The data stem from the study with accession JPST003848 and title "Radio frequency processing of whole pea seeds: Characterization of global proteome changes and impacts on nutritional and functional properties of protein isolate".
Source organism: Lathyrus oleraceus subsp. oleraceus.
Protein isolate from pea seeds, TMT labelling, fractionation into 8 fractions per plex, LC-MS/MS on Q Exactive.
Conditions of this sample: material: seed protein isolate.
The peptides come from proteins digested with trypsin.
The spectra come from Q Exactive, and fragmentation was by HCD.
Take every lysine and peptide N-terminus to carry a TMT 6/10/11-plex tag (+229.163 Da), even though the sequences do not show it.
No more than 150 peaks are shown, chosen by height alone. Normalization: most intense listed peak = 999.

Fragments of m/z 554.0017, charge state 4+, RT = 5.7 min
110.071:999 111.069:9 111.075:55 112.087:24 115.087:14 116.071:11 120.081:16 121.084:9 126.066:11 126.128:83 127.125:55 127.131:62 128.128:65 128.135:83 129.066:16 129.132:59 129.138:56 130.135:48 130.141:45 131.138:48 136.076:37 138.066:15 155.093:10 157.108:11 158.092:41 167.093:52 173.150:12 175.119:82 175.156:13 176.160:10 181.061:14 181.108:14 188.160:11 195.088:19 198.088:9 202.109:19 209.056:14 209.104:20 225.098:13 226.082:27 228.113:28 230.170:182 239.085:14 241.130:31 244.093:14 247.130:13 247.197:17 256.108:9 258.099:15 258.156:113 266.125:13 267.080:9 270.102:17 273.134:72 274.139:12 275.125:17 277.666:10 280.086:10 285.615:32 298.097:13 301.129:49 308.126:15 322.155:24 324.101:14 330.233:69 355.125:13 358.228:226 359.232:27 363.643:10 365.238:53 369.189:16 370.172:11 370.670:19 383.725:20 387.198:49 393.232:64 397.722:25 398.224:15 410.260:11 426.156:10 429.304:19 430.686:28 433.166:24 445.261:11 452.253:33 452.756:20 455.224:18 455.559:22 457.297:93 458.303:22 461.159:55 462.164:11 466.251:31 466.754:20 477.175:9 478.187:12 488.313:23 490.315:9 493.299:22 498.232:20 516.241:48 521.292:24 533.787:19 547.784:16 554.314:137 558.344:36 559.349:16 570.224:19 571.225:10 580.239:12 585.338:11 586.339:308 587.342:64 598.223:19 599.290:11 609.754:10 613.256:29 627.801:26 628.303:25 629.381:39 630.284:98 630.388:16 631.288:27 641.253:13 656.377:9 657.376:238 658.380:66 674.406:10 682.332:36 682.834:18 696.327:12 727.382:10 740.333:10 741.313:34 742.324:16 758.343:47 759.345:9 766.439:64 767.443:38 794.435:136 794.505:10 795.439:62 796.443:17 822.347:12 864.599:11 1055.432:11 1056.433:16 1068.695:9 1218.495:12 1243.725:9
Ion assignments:
175.119,y1
322.155,y2
580.239,y4
822.347,y6
358.228,b1
457.297,b2
586.339,b3
657.376,b4
794.435,b5
397.722,b5²⁺
466.251,b6²⁺
547.784,b7²⁺
599.290,b8²⁺
627.801,b9²⁺
696.327,b10²⁺
157.108,y1-H2O
158.092,y1-NH3
258.156,y2-CH4SO
387.198,y3-CH4SO
516.241,y4-CH4SO
630.284,y5-CH4SO
758.343,y6-CH4SO
1055.432,y9-CH4SO
1218.495,y10-CH4SO
330.233,a1
429.304,a2
558.344,a3
629.381,a4
766.439,a5
167.093,GH-CO internal
181.108,AH-CO internal
195.088,GH internal
209.104,AH internal
226.082,NE-H2O internal
239.085,YC-CO internal
244.093,NE internal
247.130,HH-CO internal
266.125,HQ internal
267.080,YC internal
273.134,HY-CO internal
275.125,HH internal
298.097,CGH internal
301.129,HY internal
324.101,YCG internal
426.156,CGHQ internal
461.159,HYCG internal
110.071,imm H
112.087,imm R-NH3
136.076,imm Y
230.170,cleaved tag
126.128,reporter ion
127.125,reporter ion
127.131,reporter ion
128.128,reporter ion
128.135,reporter ion
129.132,reporter ion
129.138,reporter ion
130.135,reporter ion
130.141,reporter ion
131.138,reporter ion
111.075,imm H M+1
274.139,HY-CO internal M+1
359.232,b1 M+1
398.224,b5²⁺ M+1
458.303,b2 M+1
462.164,HYCG internal M+1
466.754,b6²⁺ M+1
559.349,a3 M+1
587.342,b3 M+1
628.303,b9²⁺ M+1
630.388,a4 M+1
631.288,y5-CH4SO M+1
658.380,b4 M+1
759.345,y6-CH4SO M+1
767.443,a5 M+1
795.439,b5 M+1
796.443,b5 M+2
Possible identities:
  QVEAHHYCGHQNEEM(+15.99)R, 0.99
Calculated mass: 2211.9741 Da; Mass error: +1.6 ppm; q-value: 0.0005; From protein: Oil body-associated protein 1A (KIW84_052913, A0A9D4WRN6); Protein's organism: Pisum sativum; Observed mass: 2211.978 Da